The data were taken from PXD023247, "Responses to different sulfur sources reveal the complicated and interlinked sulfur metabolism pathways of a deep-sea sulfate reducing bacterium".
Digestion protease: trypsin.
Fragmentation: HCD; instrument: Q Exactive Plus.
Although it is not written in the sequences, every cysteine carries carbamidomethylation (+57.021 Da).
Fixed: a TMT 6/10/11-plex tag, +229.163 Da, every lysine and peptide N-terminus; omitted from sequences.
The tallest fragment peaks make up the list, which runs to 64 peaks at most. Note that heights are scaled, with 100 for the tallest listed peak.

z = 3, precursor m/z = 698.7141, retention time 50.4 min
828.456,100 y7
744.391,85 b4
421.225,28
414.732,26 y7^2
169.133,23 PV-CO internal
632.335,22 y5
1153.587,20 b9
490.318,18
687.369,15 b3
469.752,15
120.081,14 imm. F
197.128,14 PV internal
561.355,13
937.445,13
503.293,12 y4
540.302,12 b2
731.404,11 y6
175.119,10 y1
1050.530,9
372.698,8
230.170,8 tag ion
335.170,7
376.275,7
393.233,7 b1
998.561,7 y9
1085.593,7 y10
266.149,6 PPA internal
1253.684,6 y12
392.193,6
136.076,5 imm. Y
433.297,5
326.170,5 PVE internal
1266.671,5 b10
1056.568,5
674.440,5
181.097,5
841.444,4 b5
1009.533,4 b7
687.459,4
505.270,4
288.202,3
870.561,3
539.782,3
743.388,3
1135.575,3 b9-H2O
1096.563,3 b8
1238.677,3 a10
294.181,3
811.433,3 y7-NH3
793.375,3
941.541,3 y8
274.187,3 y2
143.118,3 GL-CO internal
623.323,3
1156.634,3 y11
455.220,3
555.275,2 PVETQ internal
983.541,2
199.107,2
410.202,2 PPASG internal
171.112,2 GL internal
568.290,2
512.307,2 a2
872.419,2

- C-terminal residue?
  Arginine, i.e. R.

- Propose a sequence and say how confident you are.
  * YFFGPPASGLPVETQVR (0.99)
Probable second peptide in the scan: YTEEQGIPTIMTVGGDPVIAGGK (4+, m/z 698.63): y1 376.28, y2 433.30, y3 490.32, y4 561.36, b3 623.32, y5 674.44, y7 870.56, b6 937.45, b7 1050.53